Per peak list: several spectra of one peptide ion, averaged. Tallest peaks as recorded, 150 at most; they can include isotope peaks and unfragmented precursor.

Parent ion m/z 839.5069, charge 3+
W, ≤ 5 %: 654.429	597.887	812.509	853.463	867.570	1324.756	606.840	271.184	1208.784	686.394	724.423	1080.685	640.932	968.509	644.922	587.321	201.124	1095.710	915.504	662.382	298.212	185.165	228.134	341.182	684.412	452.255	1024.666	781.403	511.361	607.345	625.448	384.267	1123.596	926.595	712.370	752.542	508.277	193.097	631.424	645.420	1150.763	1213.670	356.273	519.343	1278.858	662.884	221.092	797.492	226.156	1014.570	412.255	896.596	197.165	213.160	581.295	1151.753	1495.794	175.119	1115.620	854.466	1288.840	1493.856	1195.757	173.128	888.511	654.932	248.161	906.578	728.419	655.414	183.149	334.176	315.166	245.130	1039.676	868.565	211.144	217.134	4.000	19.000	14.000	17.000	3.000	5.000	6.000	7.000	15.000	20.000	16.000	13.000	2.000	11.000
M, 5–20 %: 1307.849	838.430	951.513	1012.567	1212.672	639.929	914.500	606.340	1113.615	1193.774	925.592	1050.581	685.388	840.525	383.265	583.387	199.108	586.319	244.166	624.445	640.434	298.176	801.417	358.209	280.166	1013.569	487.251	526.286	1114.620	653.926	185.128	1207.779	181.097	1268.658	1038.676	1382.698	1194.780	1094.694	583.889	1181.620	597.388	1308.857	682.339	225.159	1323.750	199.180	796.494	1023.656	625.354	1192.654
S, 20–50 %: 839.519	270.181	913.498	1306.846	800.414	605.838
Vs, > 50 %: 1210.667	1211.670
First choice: VGLIKLKDGVGLLPTVLDVVENPK
Confidence: 99%
Modifications: none
Share of listed intensity explained: 66%
Taxon: Escherichia coli
Peaks accounted for: 244.166: y2, 358.209: y3, 487.251: y4, 586.319: y5, 685.388: y6, 800.414: y7, 913.498: y8, 1012.567: y9, 1113.615: y10, 1210.667: y11, 605.838: y11++, 1323.750: y12, 662.382: y12++, 1493.856: y14, 270.181: b3, 383.265: b4, 511.361: b5, 624.445: b6, 752.542: b7, 867.570: b8, 1023.656: b10, 1080.685: b11, 597.388: b12++, 1306.846: b13, 653.926: b13++, 226.156: y2-H2O, 341.182: y3-NH3, 1192.654: y11-H2O, 906.578: b9-H2O, 1288.840: b13-H2O, 644.922: b13-H2O++, 1278.858: a13, 173.128: TV-CO internal, 181.097: PT-H2O internal, 183.149: LP-CO internal, 185.165: VL-CO internal, 199.108: PT internal, 201.124: TV internal, 211.144: LP internal, 213.160: VL internal, 280.166: PTV-H2O internal, 298.176: PTV internal, 526.286: PTVLD internal, 625.354: PTVLDV internal, 271.184: b3 isotope, 384.267: b4 isotope, 587.321: y5 isotope, 597.887: b12++ isotope, 606.340: y11++ isotope, 606.840: y11++ 2nd isotope, 607.345: y11++ 3rd isotope, 625.448: b6 isotope, 645.420: b13-H2O++ isotope, 654.429: b13++ isotope, 654.932: b13++ 2nd isotope, 662.884: y12++ isotope, 686.394: y6 isotope, 801.417: y7 isotope, 868.565: b8 isotope, 914.500: y8 isotope, 915.504: y8 2nd isotope, 1013.569: y9 isotope, 1014.570: y9 2nd isotope, 1024.666: b10 isotope, 1114.620: y10 isotope, 1115.620: y10 2nd isotope, 1211.670: y11 isotope, 1212.672: y11 2nd isotope, 1213.670: y11 3rd isotope, 1307.849: b13 isotope, 1308.857: b13 2nd isotope, 1324.756: y12 isotope

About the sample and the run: Sample source (organism): Escherichia coli. Fragmentation used: HCD.